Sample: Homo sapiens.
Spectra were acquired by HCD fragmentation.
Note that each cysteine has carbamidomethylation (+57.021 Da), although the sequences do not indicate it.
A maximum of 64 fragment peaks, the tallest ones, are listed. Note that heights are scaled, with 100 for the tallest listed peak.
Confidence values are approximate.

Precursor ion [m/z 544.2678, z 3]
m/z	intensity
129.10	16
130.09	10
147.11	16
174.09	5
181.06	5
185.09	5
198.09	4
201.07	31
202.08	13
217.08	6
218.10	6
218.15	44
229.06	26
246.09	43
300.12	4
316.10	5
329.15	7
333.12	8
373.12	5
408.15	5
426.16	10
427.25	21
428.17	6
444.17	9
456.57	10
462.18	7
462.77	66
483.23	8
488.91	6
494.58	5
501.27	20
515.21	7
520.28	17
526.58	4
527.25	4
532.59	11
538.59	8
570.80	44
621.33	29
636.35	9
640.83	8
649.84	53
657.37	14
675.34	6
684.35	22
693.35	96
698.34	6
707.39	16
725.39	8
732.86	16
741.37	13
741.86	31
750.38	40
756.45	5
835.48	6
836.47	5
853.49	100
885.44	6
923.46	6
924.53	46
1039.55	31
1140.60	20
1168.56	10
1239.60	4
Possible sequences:
  MNSGTTDAPVRPGEAK (secure)
Elemental formula: C66H111N21O25S; Theoretical neutral mass: 1629.7781 Da; Matched intensity: 80%; Backbone bonds with an ion: 12 of 15; Measured neutral mass: 1629.782 Da
Identified fragments:
129.10 y1-H2O
130.09 y1-NH3
147.11 y1
174.09 internal NS-CO
202.08 internal NS
217.08 internal TD
218.10 a2
218.15 y2
229.06 b2-NH3
246.09 b2
316.10 b3-NH3
333.12 b3
373.12 b4-NH3
427.25 y8++
462.77 y9++
501.27 y5
520.28 y10++
538.59 p-NH3+++
570.80 y11++
621.33 y12++
636.35 internal PVRPGE
640.83 y13-H2O++
649.84 y13++
657.37 y6
684.35 y14-H2O++
693.35 y14++
741.37 y15-H2O++
741.86 y15-NH3++
750.38 y15++
835.48 y8-H2O
836.47 y8-NH3
853.49 y8
924.53 y9
1039.55 y10
1140.60 y11